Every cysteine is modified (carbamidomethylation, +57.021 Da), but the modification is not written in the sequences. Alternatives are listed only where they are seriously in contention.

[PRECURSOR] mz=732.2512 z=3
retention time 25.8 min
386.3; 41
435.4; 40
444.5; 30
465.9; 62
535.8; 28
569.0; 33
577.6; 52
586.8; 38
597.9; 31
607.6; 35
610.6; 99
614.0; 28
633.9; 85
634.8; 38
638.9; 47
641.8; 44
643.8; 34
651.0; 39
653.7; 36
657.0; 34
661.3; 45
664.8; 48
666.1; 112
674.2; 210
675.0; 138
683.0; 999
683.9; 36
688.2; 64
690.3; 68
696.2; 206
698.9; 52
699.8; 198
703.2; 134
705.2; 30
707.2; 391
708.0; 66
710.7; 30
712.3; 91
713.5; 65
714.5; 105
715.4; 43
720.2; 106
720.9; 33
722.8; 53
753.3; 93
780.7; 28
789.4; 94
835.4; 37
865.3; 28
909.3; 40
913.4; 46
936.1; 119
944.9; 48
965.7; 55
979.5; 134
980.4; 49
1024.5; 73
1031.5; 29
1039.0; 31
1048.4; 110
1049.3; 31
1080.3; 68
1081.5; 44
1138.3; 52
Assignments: {"y6": 666.1, "b6": 705.2, "y7": 753.3, "y15^2+": 789.4, "b8": 936.1, "b10": 1138.3}
Proposed sequence: MDPNCSCASDGSCSCAGACK (prob. 90%)
Chemical formula: C78H127N27O35S6
Theoretical neutral mass: 2193.7312 Da
Protein match: Metallothionein-2 (Mt2, P02798)
Location: 1-20
Neutral mass: 2193.732 Da
Order taken from the database: M1-C5, C7-A8, S9-D10, G11-C13, C15-K20

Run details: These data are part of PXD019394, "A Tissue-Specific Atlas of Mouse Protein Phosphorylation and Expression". The sample material stems from Mus musculus. Experimental condition: run type: fraction series; material: testis; extract: phosphopeptides, SCX-IMAC enrichment; fraction: 7. Cleavage enzyme: trypsin. Instrument and fragmentation method: LTQ Orbitrap, CID. Fragment masses are of low resolution, good to about 0.5 m/z.